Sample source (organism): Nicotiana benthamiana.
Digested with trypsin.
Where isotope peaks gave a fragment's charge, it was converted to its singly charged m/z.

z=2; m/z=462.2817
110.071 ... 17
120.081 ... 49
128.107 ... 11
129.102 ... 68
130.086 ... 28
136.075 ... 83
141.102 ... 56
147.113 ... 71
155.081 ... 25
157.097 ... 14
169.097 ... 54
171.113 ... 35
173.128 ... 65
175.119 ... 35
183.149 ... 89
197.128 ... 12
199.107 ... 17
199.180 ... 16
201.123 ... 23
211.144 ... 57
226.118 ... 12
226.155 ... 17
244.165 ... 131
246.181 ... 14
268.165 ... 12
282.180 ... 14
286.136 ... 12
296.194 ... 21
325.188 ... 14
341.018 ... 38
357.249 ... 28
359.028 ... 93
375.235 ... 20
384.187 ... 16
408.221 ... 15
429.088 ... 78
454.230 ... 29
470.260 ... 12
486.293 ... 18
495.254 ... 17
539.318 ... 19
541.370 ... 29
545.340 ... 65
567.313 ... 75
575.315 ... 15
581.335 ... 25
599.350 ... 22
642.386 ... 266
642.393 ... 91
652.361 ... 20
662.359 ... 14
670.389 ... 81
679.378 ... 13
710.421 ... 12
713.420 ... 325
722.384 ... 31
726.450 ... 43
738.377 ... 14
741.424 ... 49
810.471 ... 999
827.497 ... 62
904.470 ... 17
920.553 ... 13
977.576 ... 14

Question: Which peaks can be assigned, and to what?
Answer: 129.102 [y1-H2O+]; 130.086 [y1-NH3+]; 141.102 [internal PA-CO]; 147.113 [y1+]; 157.097 [internal GV]; 169.097 [internal PA]; 183.149 [a2+]; 211.144 [b2+]; 226.118 [internal PAG]; 226.155 [y2-H2O+]; 244.165 [y2+]; 282.180 [b3+]; 325.188 [internal PAGV]; 357.249 [y3+]; 454.230 [internal PAGVE]; 486.293 [y4+]; 539.318 [a6+]; 567.313 [b6+]; 642.386 [y6+]; 713.420 [y7+]; 810.471 [y8+]

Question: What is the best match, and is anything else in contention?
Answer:
  LPAGVELPK - 99%

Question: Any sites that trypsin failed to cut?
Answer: None present.

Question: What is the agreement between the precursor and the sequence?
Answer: Error in ppm: +0.1 (calculated m/z 462.2817).

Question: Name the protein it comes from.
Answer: High-light-induced protein, chloroplastic (LOC104231265, A0A1U7X6L4, Nicotiana sylvestris), residues 51 to 59.

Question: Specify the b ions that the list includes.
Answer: b2, b3 and b6.